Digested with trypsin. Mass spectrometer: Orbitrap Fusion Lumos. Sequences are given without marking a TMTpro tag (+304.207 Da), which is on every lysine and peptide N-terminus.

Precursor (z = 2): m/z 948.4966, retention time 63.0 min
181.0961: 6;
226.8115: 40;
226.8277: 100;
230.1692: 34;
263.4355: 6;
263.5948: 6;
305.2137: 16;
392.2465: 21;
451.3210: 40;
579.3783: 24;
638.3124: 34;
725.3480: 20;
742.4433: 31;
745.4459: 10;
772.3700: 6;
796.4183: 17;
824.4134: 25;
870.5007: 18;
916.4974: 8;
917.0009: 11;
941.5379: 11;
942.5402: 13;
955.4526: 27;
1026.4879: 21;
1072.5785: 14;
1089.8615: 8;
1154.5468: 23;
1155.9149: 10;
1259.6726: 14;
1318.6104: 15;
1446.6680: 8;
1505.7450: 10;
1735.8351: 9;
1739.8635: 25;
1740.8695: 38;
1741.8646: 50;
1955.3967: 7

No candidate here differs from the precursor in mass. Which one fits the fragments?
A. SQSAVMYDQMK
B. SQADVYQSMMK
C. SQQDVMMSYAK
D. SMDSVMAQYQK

Which one? D, SMDSVMAQYQK. b and y ions matched to peaks: 2 for A, 2 for B, 2 for C and 13 for D.

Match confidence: 99%
Annotated peaks: intact tag at 305.21 | b1 at 392.25 | y1 at 451.32 | y2 at 579.38 | b3 at 638.31 | b4 at 725.35 | y3 at 742.44 | a5 at 796.42 | b5 at 824.41 | y4 at 870.50 | y5 at 941.54 | y5 M+1 at 942.54 | b6 at 955.45 | b7 at 1026.49 | y6 at 1072.58 | b8 at 1154.55